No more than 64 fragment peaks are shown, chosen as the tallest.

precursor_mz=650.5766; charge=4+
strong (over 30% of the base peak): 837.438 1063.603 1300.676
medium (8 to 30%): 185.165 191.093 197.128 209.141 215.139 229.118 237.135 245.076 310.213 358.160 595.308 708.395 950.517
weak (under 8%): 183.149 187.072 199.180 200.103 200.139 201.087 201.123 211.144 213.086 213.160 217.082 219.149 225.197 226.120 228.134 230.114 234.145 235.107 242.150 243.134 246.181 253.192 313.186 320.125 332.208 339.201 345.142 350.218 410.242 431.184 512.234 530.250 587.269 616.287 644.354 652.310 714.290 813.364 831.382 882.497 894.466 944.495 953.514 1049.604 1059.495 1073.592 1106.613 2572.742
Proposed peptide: TQDELLAQFEEMTLIELSDFVK
Certainty: good, 90%
PTMs: none; Molecular formula: C116H183N25O40S; Calculated mass: 2598.2775 Da; Intensity explained: 29%; Bonds covered: 10 of 21; From protein: Large ribosomal subunit protein bL12 (rplL, A0ABY3Z4W8); Residues: 5-26; Taxon: Streptomyces rimosus
Assigned peaks: 1063.603 y9; 837.438 y7; 197.128 y3(2+); 950.517 y8; 595.308 y5; 358.160 internal-DEL; 708.395 y6; 230.114 b2; 246.181 y2; 587.269 b5; 345.142 b3; 213.086 b2-17; 313.186 internal-LAQ

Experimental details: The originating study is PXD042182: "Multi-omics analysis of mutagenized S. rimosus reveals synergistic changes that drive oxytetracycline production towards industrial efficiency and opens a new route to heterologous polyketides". The sample derives from Streptomyces rimosus subsp. rimosus. Sample details: material: cells. Digestion protease: trypsin. Analysis was carried out on Q Exactive HF. Multiply charged fragments may be listed at their singly charged m/z, since the data were charge-deconvoluted.